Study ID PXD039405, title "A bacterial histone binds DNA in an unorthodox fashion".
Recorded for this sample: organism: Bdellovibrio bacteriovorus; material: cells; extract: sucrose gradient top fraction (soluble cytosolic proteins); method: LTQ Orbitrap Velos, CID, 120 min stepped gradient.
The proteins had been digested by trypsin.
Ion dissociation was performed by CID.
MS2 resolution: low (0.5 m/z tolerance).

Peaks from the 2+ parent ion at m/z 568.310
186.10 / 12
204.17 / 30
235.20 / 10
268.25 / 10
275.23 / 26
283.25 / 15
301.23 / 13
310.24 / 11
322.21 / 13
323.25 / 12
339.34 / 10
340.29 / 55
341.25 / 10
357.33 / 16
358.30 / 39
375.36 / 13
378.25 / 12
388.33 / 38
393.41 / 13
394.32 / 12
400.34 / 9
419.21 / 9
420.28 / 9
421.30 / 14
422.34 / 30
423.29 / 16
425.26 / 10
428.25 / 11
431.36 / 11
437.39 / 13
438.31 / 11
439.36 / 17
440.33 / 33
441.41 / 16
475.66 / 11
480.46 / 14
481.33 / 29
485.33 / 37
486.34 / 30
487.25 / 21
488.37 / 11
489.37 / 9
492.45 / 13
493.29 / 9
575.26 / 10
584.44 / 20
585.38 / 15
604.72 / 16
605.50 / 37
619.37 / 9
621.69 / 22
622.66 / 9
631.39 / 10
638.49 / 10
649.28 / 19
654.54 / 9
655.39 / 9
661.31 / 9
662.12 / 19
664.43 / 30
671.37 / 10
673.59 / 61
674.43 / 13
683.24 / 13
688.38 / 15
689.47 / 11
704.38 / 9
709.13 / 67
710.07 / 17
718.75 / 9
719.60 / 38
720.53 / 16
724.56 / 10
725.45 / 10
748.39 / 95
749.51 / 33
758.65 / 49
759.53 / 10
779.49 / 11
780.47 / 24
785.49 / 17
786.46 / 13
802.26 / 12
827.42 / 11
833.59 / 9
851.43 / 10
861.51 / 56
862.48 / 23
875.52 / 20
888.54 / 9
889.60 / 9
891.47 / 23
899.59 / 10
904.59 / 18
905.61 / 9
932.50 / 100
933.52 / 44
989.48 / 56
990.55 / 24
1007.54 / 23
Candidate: TVRDFELAGK
Conf.: 98%
Modified residues: none; Elemental formula: C50H82N14O16; Calculated mass: 1134.6033 Da; Bond coverage: 7 of 9; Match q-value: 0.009; Protein match: Phosphoglycerate kinase (pgk, P62410); Location: 10-19; Protein's organism: Bdellovibrio bacteriovorus; Observed mass: 1134.605 Da; Order not shown by the fragments: T1-R3
Assigned peaks:
204.17	y2
275.23	y3
339.34	b3-H2O
340.29	b3-NH3
357.33	b3
388.33	y4
619.37	b5
664.43	y6
748.39	b6
749.51	b6 M+1
779.49	y7
861.51	b7
862.48	b7 M+1
932.50	b8
933.52	b8 M+1
989.48	b9
990.55	b9 M+1